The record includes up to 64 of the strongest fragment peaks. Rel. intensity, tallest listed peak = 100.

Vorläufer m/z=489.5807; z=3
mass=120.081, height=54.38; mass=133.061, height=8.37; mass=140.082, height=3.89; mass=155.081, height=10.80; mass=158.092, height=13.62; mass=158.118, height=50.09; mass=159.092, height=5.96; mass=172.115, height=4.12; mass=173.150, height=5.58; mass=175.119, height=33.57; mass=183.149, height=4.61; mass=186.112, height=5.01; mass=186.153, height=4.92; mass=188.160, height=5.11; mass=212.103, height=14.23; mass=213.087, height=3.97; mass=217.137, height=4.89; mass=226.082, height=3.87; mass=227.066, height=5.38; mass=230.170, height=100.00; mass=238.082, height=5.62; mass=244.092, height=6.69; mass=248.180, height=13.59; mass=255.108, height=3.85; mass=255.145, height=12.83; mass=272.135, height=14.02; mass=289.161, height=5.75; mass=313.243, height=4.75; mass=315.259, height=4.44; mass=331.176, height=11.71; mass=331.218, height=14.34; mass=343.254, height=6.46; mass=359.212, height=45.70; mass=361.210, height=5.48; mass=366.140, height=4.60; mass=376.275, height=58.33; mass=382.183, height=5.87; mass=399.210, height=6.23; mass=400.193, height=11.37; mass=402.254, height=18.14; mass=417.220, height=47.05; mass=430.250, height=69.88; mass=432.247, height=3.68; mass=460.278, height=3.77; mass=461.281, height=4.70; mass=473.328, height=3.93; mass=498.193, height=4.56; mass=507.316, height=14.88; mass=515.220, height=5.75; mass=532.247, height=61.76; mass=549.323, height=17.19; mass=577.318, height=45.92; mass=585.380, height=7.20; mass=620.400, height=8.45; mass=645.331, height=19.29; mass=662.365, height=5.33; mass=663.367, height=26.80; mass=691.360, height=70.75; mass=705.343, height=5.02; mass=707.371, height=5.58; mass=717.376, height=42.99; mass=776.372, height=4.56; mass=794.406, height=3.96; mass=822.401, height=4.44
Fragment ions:
* 175.119 = y1 +R
* 289.161 = y2 +N
* 417.220 = y3 +Q
* 532.247 = y4 +D
* 645.331 = y5 +I
* 776.372 = y6 +M
* 359.212 = b1 +(+229.16)-E
* 430.250 = b2 +A
* 577.318 = b3 +F
* 691.360 = b4 +N
* 822.401 = b5 +M
* 158.092 = y1-NH3
* 272.135 = y2-NH3
* 399.210 = y3-H2O
* 400.193 = y3-NH3
* 515.220 = y4-NH3
* 331.218 = a1
* 402.254 = a2
* 549.323 = a3
* 663.367 = a4
* 794.406 = a5
* 244.092 = internal DQ
* 120.081 = imm F
* 230.170 = cleaved tag
Top candidate: (+229.16)-EAFNMIDQNR, 99%
Mods: a TMT 6/10/11-plex tag on the N-terminus
Theoretical neutral mass: 1465.7187 Da
Bond coverage: 9 of 9
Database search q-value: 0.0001
Precursor neutral mass: 1465.720 Da
Residues whose order the peaks leave open: none

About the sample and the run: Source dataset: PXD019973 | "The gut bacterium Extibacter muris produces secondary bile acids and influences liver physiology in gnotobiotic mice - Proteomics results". The sample analysed here came from Mus musculus. Recorded for this sample: material: liver. Enzymatic digestion was performed using trypsin. Mass spectrometer: Q Exactive HF.